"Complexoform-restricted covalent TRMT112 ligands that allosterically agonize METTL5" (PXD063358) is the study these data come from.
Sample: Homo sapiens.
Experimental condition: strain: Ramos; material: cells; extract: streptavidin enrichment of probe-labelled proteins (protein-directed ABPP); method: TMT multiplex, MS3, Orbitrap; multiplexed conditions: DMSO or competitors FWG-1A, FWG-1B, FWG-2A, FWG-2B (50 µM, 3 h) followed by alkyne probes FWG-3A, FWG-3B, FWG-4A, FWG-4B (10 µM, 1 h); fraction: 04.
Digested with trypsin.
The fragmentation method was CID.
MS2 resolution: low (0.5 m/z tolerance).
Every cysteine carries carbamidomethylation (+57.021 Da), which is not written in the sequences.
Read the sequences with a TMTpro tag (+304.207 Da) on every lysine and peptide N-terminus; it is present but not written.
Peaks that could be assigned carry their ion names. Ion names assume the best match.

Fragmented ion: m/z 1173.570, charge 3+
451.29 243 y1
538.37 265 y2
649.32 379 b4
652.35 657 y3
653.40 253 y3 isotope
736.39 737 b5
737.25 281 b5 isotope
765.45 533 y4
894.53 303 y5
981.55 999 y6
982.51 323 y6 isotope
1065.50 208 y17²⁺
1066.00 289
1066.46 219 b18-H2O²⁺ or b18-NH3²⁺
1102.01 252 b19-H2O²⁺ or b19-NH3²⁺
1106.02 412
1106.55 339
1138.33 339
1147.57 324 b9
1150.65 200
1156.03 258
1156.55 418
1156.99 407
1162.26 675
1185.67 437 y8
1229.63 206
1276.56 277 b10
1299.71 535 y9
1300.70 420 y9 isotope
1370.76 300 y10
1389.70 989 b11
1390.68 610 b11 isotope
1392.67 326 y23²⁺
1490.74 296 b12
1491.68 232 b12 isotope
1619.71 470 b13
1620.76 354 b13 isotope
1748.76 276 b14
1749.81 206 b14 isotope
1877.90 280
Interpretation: GESASPANEEITEEQNGTANGFSEINSK
Chance of being right: 99%
Close rivals: none
Mods: only the fixed ones; Matched intensity: 75%; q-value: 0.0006; Species: Homo sapiens; Measured neutral mass: 3517.688 Da; Residues the ladder does not order: G1-A4, P6-E9, Q15-T18, G21-F22